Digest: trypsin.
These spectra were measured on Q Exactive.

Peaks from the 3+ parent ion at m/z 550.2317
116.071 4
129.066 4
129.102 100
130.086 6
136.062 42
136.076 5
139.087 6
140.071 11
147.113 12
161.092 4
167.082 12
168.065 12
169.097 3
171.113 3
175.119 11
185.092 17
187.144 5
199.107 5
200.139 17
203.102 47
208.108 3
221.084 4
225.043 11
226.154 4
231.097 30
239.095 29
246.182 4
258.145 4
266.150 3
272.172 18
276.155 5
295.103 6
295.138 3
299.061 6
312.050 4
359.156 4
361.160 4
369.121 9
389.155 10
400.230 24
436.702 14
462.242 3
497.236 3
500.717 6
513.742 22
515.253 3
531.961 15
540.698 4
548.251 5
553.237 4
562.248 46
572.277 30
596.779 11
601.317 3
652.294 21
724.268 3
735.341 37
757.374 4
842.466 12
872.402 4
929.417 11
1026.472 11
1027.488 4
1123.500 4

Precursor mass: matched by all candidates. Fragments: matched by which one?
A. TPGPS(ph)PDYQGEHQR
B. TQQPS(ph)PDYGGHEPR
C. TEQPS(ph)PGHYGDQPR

C = TEQPS(ph)PGHYGDQPR.

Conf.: very strong, 99%
What each peak is: 136.076 imm(Y), 175.119 y1, 203.102 a2, 231.097 b2, 272.172 y2, 359.156 b3, 400.230 y3, 436.702 y7^2, 513.742 y9^2, 515.253 y4, 548.251 y10-H3PO4^2, 572.277 y5, 596.779 y11-H3PO4^2, 735.341 y6, 872.402 y7, 929.417 y8, 1026.472 y9